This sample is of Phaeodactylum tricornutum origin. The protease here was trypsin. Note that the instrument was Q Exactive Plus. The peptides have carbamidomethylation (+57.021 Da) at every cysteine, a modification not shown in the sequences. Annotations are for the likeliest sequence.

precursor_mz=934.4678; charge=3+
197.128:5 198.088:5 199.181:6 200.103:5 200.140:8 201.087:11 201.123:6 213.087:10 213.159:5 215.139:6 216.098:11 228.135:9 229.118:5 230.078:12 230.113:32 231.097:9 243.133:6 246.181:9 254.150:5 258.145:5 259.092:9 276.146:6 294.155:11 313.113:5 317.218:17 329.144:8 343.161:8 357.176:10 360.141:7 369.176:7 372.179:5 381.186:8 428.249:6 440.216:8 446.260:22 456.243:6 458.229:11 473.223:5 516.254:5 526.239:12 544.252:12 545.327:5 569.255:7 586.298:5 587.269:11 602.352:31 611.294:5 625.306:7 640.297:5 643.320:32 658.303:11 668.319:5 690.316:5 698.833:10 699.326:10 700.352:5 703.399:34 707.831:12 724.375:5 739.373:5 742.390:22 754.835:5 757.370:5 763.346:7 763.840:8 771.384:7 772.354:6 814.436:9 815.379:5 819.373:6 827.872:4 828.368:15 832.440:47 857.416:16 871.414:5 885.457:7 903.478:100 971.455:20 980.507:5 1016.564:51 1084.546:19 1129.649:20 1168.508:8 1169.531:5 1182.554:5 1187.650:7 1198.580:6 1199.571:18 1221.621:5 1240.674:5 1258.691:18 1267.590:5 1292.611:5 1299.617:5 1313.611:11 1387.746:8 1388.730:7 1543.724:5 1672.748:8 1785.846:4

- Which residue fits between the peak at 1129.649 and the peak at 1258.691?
  The spacing comes out at 129.042. That corresponds to glutamate (E), residue mass 129.043.

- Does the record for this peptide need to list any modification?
  No, there is none to report.

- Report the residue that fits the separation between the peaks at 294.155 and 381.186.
  That is a gap of 87.031, so it matches serine (S) (residue mass 87.032).

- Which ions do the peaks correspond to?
  198.09 → NT-H2O internal
200.14 → NL-CO internal
201.09 → AE internal
201.12 → LD-CO internal
213.09 → TE-H2O internal
215.14 → EL-CO internal
216.10 → NT internal
228.14 → NL internal
229.12 → LD internal
230.08 → DN internal
231.10 → TE internal
243.13 → EL internal
246.18 → y_2
258.15 → TGV internal
259.09 → EE internal
276.15 → b_3-H2O
294.16 → b_3
317.22 → y_3
329.14 → VDN internal
343.16 → DNL internal
357.18 → GVEA internal
360.14 → TEE internal
372.18 → EEL internal
381.19 → b_4
428.25 → y_4-H2O
446.26 → y_4
473.22 → TEEL internal
516.25 → a_5
526.24 → b_5-H2O
544.25 → b_5
545.33 → y_5
602.35 → y_6
625.31 → b_6-H2O
643.32 → b_6
698.83 → b_13-H2O²⁺
699.33 → b_13-NH3²⁺
703.40 → y_7
707.83 → b_13²⁺
724.38 → b_7-H2O
742.39 → b_7
763.35 → b_14-H2O²⁺
763.84 → b_14-NH3²⁺
772.35 → b_14²⁺
814.44 → y_8-H2O
827.87 → b_15-H2O²⁺
828.37 → b_15-NH3²⁺
832.44 → y_8
857.42 → b_8
885.46 → y_9-H2O
903.48 → y_9
971.46 → b_9
1016.56 → y_10
1084.55 → b_10
1129.65 → y_11
1182.55 → b_11-NH3
1199.57 → b_11
1240.67 → y_12-H2O
1258.69 → y_12
1313.61 → b_12
1387.75 → y_13
1672.75 → b_15
1785.85 → b_16

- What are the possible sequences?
  GVHSYVVDNLDNTEELIAETGVEAVK
Probability correct: 99%

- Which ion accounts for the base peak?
  At m/z 903.478: y_9, corresponding to the last 9 residues (AETGVEAVK), charge 1+.

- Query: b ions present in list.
  b3, b4, b5, b6, b7, b8, b9, b10, b11, b12, b13, b14, b15 and b16.

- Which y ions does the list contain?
  y2, y3, y4, y5, y6, y7, y8, y9, y10, y11, y12 and y13.

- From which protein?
  Pyruvate kinase (PK3, Q2TSW8), residues 455 to 480.